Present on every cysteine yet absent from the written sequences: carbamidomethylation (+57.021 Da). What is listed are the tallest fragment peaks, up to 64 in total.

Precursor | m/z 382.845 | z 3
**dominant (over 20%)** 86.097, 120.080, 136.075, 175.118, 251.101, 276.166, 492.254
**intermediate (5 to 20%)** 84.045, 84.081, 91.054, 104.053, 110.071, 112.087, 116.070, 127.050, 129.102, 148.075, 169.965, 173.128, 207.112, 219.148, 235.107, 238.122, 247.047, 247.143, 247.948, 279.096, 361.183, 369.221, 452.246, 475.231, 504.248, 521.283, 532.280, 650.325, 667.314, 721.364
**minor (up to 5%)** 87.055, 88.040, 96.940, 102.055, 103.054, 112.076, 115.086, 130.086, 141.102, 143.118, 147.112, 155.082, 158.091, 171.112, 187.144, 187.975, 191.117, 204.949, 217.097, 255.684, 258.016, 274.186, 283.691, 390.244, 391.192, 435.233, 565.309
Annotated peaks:
120.080	F immonium
136.075	Y immonium
175.118	y_1
721.364	y_6
84.081	K-NH3 immonium
650.325	y_5
521.283	y_4
235.107	a_2
361.183	y_6 2+
84.045	E-H2O immonium
112.087	R-NH3 immonium
104.053	M immonium
158.091	y_1-NH3
102.055	E immonium
390.244	y_3
88.040	D immonium
Best match: FDYAEMSKR
Confidence: near certain, 99%
Chemical formula: C50H75N13O16S
Monoisotopic mass: 1145.5175 Da
Share of listed intensity explained: 40%
Cleavages seen: 5 of 8
Protein: Putative Toluene tolerance-type auxiliary component of ABC-type transport system (NITMOv2_3929, A0A0K2GHH4)
Location: 61-69
Order taken from the database: F1-Y3, S7-K8

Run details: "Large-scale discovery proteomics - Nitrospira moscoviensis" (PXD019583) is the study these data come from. The origin of the sample is Nitrospira moscoviensis. Digestion enzyme: trypsin. Run on Q Exactive.